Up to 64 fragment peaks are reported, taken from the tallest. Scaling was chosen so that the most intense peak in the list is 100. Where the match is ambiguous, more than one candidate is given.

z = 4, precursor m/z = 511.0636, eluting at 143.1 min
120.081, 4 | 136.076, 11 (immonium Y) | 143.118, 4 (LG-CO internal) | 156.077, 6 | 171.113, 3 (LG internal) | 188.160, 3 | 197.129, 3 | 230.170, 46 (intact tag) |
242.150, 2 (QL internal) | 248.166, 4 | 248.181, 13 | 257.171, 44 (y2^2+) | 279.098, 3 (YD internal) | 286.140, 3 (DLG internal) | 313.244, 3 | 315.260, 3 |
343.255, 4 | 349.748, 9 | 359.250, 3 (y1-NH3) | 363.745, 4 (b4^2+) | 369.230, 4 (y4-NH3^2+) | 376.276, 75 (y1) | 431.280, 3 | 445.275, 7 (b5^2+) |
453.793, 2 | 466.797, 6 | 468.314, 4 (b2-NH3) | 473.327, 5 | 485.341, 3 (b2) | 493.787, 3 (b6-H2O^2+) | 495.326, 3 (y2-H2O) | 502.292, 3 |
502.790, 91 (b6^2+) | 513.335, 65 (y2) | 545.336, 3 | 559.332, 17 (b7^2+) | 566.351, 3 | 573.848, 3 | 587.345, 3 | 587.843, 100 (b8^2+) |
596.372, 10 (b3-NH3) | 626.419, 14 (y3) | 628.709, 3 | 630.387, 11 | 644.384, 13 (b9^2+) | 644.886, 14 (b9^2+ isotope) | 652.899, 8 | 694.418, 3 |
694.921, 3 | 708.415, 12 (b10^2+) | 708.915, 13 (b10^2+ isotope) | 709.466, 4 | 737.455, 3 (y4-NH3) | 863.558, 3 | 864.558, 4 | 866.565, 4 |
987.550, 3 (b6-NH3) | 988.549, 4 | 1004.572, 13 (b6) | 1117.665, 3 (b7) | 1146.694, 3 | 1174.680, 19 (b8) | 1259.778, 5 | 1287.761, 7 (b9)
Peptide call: [TMT6plex]-RVQLYDLGLQIHK[TMT6plex]
Conf.: 99%
Modifications: a TMT 6/10/11-plex tag on the N-terminus and a TMT 6/10/11-plex tag on K13
Elemental formula: C88[13C]8H159N23[15N]2O23
Calculated mass: 2040.2250 Da
Mass error: +0.2 ppm
Explained intensity: 82%
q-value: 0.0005
From protein: Lipopolysaccharide-binding protein (LBP, P18428)
Taxon: Homo sapiens
Observed mass: 2040.225 Da

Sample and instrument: Organism(s): Homo sapiens. Cryo-pulverized tissue lysed in 8 M urea, reduced, alkylated, LysC/trypsin digested, TMT 10-plex labelled, high-pH reversed-phase fractionated (24 fractions), nanoLC C18 50 cm, 180 min gradient, Q Exactive DDA HCD. The sample: material: lung tissue; clinical group: never-smoker lung adenocarcinoma without EGFR or ALK alteration; extract: tryptic peptides, high-pH reversed-phase fraction, global proteome; fraction: 7. Enzymatic digestion was performed using trypsin. MS instrument: Q Exactive | fragmentation: HCD.